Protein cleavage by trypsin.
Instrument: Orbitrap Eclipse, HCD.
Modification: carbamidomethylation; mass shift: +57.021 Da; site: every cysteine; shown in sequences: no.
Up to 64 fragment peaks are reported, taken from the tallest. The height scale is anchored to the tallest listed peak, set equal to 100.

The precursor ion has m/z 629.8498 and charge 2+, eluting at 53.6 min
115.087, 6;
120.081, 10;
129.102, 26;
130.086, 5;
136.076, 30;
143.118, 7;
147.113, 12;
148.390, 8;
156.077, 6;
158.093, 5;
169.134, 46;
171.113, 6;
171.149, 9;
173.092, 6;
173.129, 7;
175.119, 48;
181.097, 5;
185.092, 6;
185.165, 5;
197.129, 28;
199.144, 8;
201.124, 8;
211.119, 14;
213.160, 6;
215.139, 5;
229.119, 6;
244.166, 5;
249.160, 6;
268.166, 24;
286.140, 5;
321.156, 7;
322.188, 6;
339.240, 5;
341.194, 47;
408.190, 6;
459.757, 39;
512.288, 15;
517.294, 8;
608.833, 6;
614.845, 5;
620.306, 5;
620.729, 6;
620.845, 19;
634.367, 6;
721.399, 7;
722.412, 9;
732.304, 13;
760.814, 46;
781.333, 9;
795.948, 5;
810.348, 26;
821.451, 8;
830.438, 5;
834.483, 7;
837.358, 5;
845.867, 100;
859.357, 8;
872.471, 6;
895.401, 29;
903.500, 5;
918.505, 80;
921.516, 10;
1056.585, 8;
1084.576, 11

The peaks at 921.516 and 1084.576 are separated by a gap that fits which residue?
Gap: 163.060 | Match: tyrosine (Y) | Residue mass: 163.063

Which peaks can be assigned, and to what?
| m/z | ion |
|---|---|
| 175.119 | y1 |
| 821.451 | y7 |
| 918.505 | y8 |
| 459.757 | y8 2+ |
| 185.092 | b2 |
| 341.194 | b3 |
| 634.367 | b6 |
| 721.399 | b7 |
| 834.483 | b8 |
| 921.516 | b9 |
| 1084.576 | b10 |
| 158.093 | y1-NH3 |
| 321.156 | y2-NH3 |
| 408.190 | y3-NH3 |
| 903.500 | b9-H2O |
| 1056.585 | a10 |
| 620.845 | p-H2O 2+ |
| 136.076 | imm(Y) |

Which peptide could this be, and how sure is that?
{"(ac)-AARPPVSLSYR": "99%"}

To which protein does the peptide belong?
Lysophospholipid acyltransferase 1 (Mboat1, G3GWW5), residues 2 to 12.